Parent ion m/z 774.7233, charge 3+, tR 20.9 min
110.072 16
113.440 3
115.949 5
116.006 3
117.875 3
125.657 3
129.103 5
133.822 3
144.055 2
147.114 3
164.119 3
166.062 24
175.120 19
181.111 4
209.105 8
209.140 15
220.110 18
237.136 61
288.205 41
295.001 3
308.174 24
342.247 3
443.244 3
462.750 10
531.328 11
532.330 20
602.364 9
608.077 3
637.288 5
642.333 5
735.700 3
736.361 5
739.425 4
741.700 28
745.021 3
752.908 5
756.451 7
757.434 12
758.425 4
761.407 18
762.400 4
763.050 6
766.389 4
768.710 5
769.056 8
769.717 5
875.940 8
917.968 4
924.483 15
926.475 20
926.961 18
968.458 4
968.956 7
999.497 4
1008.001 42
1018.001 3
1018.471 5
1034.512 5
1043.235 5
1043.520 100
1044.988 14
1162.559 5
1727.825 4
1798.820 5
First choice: VHAYTNDQQILDMPHRDLR
Certainty: 0.99
PTMs: none; Explained intensity: 62%; Cleavages seen: 10 of 18; Protein match: Glyceraldehyde-3-phosphate dehydrogenase (SAMN02745219_00590, A0A1M6C463); Measured neutral mass: 2321.148 Da; Peptide ends: one end was not made by the enzyme
Fragment ions: 110.072 immonium H, 175.120 y1+, 181.111 internal-HA-CO, 209.105 internal-HA, 209.140 a2+, 237.136 b2+, 288.205 y2+, 308.174 b3+, 462.750 y7++, 642.333 b11++, 741.700 y18+++, 761.407 y12++, 769.056 precursor-NH3+++, 875.940 y14++, 924.483 y7+, 926.475 y15++, 999.497 y16-NH3++, 1008.001 y16++, 1034.512 y17-H2O++, 1043.520 y17++

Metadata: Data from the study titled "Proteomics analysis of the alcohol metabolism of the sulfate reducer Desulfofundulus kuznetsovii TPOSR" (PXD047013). Organism: Desulfofundulus sp. TPOSR. Sample details: strain: TPOSR (DSM 110707); genome: GCF_011393055.1; material: cells; treatment: methanol (20 mM) as electron donor; time: mid-exponential phase. The protease used was trypsin. The peptide ions were fragmented by HCD; the mass spectrometer was Orbitrap Exploris 480.